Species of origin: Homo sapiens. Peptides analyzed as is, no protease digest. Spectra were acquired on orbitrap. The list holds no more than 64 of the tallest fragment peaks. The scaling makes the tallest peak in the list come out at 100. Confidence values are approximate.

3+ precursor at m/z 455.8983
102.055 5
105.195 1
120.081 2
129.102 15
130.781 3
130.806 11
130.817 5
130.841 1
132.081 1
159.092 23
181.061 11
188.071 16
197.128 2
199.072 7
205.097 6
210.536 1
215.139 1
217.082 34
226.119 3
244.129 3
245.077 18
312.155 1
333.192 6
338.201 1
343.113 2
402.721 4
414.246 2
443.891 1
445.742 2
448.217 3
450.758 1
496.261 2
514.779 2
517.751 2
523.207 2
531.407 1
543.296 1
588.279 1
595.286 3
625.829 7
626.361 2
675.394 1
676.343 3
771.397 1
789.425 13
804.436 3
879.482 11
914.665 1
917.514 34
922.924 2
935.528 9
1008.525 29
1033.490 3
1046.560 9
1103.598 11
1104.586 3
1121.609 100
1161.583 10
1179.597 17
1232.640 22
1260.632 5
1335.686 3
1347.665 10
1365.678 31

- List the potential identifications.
  - DEIERKFDKW (near certain)

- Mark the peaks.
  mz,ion
205.097,y1 +W
333.192,y2 +K
448.217,y3 +D
595.286,y4 +F
879.482,y6 +RK
1008.525,y7 +E
1121.609,y8 +I
625.829,y9^2+ +E
245.077,b2 +DE
771.397,b6
1033.490,b8 +FD
1161.583,b9 +K
1103.598,y8-H2O
1104.586,y8-NH3
1232.640,y9-H2O
217.082,a2
1365.678,precursor
244.129,int DK
414.246,int ERK
102.055,E immonium
120.081,F immonium
159.092,W immonium

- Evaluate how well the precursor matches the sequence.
  That is an error of +0.4 ppm, since the calculated m/z is 455.8981.

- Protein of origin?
  U4/U6 small nuclear ribonucleoprotein Prp31 (PRPF31, Q8WWY3), residues 322 to 331.

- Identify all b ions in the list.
  b2, b6, b8 and b9.